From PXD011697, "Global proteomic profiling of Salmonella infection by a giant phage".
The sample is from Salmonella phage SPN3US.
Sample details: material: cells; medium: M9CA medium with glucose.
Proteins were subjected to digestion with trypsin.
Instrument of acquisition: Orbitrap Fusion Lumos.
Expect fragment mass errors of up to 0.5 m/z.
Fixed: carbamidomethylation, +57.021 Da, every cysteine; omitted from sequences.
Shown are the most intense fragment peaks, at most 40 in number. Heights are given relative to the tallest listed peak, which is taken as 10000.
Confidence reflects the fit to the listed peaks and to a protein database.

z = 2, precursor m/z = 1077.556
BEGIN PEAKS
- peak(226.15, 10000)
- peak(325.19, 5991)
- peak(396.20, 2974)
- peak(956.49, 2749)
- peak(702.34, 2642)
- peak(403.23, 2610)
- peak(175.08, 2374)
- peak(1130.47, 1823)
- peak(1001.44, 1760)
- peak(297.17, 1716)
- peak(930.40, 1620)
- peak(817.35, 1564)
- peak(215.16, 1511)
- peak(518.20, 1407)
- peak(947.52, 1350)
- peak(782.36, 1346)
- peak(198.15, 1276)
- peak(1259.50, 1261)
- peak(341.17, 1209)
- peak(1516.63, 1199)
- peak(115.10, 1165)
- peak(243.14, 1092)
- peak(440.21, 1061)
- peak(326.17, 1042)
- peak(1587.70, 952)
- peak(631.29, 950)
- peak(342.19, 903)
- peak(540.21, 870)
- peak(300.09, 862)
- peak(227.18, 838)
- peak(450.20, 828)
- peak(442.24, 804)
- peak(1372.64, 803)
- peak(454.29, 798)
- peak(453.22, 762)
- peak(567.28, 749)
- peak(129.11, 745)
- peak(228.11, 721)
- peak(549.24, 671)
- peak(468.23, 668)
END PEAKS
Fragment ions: 175.08 -> y(1), 215.16 -> a(2), 243.14 -> b(2), 403.23 -> y(3), 440.21 -> a(4), 450.20 -> b(4)-H2O, 468.23 -> b(4), 518.20 -> y(4), 549.24 -> b(5)-H2O, 567.28 -> b(5), 631.29 -> y(5), 702.34 -> y(6), 782.36 -> b(8), 817.35 -> y(7), 930.40 -> y(8), 947.52 -> y(18)-H2O 2+, 956.49 -> y(18) 2+, 1001.44 -> y(9), 1130.47 -> y(10), 1259.50 -> y(11), 1372.64 -> y(12), 1516.63 -> y(14), 1587.70 -> y(15)
Hits:
* EIPQVAGSLEEALN(deam)ALDLDR | 99%
Modified residues: deamidation on N14
Formula: C92H152N24O35
Intensity explained: 50%
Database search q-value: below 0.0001